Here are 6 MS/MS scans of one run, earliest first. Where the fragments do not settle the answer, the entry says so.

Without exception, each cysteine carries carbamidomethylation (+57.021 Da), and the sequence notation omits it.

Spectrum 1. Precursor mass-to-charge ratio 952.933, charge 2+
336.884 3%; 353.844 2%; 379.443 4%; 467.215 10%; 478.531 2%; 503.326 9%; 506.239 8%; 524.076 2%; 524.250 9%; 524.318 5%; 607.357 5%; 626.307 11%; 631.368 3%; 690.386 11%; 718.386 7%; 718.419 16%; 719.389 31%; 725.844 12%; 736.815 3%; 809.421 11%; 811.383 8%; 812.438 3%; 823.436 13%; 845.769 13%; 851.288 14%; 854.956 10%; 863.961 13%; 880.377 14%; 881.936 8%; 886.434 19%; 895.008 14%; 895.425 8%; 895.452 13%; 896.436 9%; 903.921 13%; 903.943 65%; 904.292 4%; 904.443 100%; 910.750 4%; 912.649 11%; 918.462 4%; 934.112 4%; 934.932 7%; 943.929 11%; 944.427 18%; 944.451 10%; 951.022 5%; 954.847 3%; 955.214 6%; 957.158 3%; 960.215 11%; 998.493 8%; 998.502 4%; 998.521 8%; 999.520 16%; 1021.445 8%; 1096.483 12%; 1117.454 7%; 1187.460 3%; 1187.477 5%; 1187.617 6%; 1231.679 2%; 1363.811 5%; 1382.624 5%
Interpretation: no peptide assigned

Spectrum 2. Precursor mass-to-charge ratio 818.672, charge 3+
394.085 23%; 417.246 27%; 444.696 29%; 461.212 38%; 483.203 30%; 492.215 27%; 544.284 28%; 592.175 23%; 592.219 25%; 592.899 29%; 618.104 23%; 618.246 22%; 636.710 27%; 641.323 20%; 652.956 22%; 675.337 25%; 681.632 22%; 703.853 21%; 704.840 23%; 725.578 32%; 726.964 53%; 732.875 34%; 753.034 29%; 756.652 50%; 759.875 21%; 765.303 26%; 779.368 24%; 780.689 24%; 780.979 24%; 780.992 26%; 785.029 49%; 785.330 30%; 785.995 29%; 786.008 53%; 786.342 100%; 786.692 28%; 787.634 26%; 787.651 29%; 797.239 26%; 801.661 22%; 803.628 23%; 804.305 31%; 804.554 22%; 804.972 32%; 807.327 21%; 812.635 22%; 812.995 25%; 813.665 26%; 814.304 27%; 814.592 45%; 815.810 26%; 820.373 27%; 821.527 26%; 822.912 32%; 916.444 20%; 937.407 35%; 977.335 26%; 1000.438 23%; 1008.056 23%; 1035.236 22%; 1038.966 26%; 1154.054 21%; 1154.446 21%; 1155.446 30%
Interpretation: no confident match

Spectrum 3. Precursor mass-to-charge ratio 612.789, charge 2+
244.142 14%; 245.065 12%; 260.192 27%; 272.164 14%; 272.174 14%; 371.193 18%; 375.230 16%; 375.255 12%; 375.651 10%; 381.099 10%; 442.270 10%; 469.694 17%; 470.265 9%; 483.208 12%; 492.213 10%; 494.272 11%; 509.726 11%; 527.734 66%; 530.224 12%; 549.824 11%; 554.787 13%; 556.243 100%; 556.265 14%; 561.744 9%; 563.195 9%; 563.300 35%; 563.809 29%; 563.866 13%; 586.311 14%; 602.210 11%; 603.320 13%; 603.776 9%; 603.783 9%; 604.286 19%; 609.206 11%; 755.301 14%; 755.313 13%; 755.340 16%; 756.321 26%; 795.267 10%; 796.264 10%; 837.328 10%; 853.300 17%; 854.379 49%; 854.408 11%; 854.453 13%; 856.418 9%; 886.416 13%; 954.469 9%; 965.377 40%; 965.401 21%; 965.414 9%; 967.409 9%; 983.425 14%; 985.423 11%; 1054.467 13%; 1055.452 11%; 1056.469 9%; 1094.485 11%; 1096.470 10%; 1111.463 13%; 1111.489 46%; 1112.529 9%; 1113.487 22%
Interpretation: unassigned

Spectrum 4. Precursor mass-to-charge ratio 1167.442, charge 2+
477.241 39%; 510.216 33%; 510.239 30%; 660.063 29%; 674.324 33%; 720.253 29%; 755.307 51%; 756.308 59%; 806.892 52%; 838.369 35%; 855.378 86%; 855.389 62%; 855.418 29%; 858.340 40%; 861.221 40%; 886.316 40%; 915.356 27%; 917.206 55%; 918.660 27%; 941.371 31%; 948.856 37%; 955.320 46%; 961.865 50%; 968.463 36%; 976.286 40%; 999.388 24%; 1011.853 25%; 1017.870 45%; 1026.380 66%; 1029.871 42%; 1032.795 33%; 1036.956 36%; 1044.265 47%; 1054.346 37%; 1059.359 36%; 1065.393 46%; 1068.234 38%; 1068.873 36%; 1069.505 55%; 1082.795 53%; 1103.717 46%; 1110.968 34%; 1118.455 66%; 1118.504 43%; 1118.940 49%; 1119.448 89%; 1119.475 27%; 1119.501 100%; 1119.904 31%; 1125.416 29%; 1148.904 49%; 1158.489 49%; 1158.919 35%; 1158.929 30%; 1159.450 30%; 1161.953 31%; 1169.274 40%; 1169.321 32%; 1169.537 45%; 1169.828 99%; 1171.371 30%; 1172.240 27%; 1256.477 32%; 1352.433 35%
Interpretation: no peptide assigned

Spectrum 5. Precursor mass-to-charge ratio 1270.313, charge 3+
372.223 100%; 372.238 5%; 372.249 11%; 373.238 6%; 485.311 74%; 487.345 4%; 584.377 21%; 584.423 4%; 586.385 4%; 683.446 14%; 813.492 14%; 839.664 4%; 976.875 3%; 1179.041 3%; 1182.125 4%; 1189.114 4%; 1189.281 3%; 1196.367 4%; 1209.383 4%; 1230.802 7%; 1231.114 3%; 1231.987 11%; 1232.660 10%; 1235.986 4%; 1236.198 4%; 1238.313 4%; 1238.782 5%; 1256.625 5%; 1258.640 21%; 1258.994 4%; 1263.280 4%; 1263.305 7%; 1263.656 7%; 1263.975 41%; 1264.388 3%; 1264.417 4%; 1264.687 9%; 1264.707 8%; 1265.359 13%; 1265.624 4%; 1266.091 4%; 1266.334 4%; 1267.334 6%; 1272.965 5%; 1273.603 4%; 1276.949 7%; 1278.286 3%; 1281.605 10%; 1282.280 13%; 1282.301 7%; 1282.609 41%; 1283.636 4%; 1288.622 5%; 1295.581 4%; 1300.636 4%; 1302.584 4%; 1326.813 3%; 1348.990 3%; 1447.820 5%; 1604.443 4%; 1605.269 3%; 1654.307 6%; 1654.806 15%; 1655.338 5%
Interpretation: unidentified

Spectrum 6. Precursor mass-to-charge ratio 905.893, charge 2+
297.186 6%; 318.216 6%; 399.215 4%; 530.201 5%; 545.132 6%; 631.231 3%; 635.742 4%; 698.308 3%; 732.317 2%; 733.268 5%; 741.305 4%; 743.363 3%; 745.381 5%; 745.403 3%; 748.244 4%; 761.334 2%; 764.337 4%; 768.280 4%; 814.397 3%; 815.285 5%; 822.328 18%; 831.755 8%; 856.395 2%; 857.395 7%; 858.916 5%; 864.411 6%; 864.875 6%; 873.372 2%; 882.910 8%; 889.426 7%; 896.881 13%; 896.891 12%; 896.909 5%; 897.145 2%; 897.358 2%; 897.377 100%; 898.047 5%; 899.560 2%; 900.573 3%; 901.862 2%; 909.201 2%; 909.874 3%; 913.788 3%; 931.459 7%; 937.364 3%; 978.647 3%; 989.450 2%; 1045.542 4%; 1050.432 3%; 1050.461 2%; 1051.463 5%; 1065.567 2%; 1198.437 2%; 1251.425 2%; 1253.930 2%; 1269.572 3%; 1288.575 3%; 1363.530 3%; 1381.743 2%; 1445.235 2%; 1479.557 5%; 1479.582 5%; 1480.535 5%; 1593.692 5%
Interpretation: ELCNMILDCCAQQR
Certainty: weak
Not ruled out: -
Explained peaks:
- 897.38: prec-NH3^2
- 822.33: y6
- 896.88: prec-H2O^2
- 857.40: b7-NH3
- 631.23: b5-NH3
- 937.36: y7
- 1050.43: y8
- 1363.53: b11-NH3
- 761.33: b6
- 989.45: b8
- 856.40: b7-H2O

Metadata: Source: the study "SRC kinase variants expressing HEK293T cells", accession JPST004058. Taxonomy: Homo sapiens. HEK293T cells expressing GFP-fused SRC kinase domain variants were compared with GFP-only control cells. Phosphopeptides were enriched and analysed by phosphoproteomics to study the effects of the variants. Recorded for this sample: strain: HEK293T; material: cell lysate; extract: TiO2 phosphopeptide enrichment. Proteolytic enzyme: trypsin.